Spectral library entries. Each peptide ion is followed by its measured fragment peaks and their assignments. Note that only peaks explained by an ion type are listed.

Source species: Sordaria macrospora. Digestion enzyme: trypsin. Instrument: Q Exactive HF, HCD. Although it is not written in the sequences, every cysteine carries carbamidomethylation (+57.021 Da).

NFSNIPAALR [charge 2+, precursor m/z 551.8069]
[86.10,720] Imm-L/I
[87.06,150] a1
[120.08,995] Imm-F
[141.10,66] internal PA-28
[169.10,72] internal PA
[175.12,240] y1
[202.08,76] internal SN
[234.12,654] a2
[240.13,155] internal PAA
[245.09,133] b2-17
[262.12,272] b2
[331.14,66] b3-18
[349.15,65] b3
[445.19,43] b4-18
[510.31,129] y5-17
[527.33,999] y5
[640.41,138] y6
[754.46,220] y7
[841.49,629] y8
Est. probability: 99%

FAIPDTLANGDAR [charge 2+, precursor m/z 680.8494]
[120.08,424] Imm-F
[175.12,122] y1
[185.09,112] internal PD-28
[191.12,324] a2
[213.09,166] internal PD
[219.11,632] b2
[246.16,516] y2
[296.12,39] internal PDT-18
[314.13,172] internal PDT
[418.20,44] y4
[532.25,95] y5
[603.28,266] y6
[716.37,109] y7
[817.42,325] y8
[932.44,184] y9
[1012.47,42] y10-17
[1029.50,999] y10
Est. probability: 99%

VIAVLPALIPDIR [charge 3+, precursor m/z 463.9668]
[141.10,48] internal PA-28
[143.12,38] internal AV-28
[158.09,17] y1-17
[169.10,96] internal PA
[171.11,41] internal AV
[175.12,134] y1
[185.13,16] internal IA
[185.17,179] a2
[213.09,54] internal PD
[213.16,121] b2
[250.65,19] y4(2+)
[271.18,47] y2-17
[282.18,124] internal LPA
[284.20,232] b3
[288.20,999] y2
[355.27,58] a4
[381.25,60] internal AVLP
[383.27,129] b4
[397.28,94] internal IAVL
[403.23,52] y3
[483.26,46] y4-17
[496.35,86] b5
[500.28,437] y4
[593.40,18] b6
[613.37,65] y5
[664.44,65] b7
[726.45,37] y6
[797.49,35] y7
[894.54,81] y8
Est. probability: 99%

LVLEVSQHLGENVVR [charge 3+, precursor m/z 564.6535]
[158.09,37] y1-17
[175.12,426] y1
[185.17,999] a2
[213.16,387] b2
[342.20,71] internal VLE
[487.30,49] y4
[673.36,466] y6
[786.45,428] y7
[923.51,281] y8
[1138.59,158] y10
Est. probability: 99%

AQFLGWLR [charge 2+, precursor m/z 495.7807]
[84.05,54] Imm-Q-17
[86.10,439] Imm-L/I
[120.08,220] Imm-F
[158.09,37] y1-17
[159.09,127] Imm-W
[175.12,287] y1
[183.08,598] b2-17
[200.10,999] b2
[244.11,37] internal GW
[271.18,79] y2-17
[272.18,40] internal WL-28
[288.20,47] y2
[300.17,41] internal WL
[347.17,130] b3
[474.28,56] y3
[531.30,650] y4
[644.39,500] y5
[791.46,929] y6
[902.48,78] y7-17
Est. probability: 99%